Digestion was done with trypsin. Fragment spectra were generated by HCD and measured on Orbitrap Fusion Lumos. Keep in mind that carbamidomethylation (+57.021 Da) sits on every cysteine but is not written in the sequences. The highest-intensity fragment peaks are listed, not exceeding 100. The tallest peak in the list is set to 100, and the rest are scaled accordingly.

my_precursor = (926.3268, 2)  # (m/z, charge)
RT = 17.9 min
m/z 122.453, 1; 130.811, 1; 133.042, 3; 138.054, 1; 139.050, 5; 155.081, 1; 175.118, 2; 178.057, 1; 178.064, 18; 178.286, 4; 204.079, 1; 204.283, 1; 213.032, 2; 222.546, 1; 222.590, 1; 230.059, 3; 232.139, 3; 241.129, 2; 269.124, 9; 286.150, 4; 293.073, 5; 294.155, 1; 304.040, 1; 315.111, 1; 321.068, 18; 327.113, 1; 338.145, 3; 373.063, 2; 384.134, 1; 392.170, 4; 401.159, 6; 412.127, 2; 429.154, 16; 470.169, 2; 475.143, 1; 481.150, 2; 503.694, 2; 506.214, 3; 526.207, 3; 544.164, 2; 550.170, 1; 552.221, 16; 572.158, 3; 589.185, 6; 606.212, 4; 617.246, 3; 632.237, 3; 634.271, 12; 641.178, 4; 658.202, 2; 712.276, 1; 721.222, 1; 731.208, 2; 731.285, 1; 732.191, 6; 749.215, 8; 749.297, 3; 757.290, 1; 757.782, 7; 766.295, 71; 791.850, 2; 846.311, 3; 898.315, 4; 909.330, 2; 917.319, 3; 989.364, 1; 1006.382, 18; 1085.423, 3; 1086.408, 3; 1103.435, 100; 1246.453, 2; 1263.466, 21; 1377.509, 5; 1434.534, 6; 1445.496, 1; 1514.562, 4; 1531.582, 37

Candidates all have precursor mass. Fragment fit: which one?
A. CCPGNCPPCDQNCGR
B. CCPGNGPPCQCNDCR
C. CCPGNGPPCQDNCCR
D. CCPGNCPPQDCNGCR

A
Count the b and y ions that match: 22 for A, 11 for B, 11 for C and 19 for D.

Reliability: 99%
Annotation: {"175.118": "y1+", "232.139": "y2+", "392.170": "y3+", "506.214": "y4+", "634.271": "y5+", "749.297": "y6+", "909.330": "y7+", "1006.382": "y8+", "503.694": "y8++", "1103.435": "y9+", "552.221": "y9++", "1263.466": "y10+", "632.237": "y10++", "1377.509": "y11+", "1434.534": "y12+", "1531.582": "y13+", "766.295": "y13++", "846.311": "y14++", "321.068": "b2+", "475.143": "b4+", "589.185": "b5+", "749.215": "b6+", "617.246": "y5-NH3+", "731.285": "y6-H2O+", "989.364": "y8-NH3+", "1085.423": "y9-H2O+", "1086.408": "y9-NH3+", "1514.562": "y13-NH3+", "757.290": "y13-H2O++", "757.782": "y13-NH3++", "572.158": "b5-NH3+", "731.208": "b6-H2O+", "732.191": "b6-NH3+", "133.042": "a1+", "293.073": "a2+", "721.222": "a6+", "917.319": "prec-H2O++", "155.081": "internal-PG", "269.124": "internal-PGN", "315.111": "internal-CPG", "429.154": "internal-CPGN", "470.169": "internal-PPCD", "526.207": "internal-PGNCP", "712.276": "internal-PPCDQN"}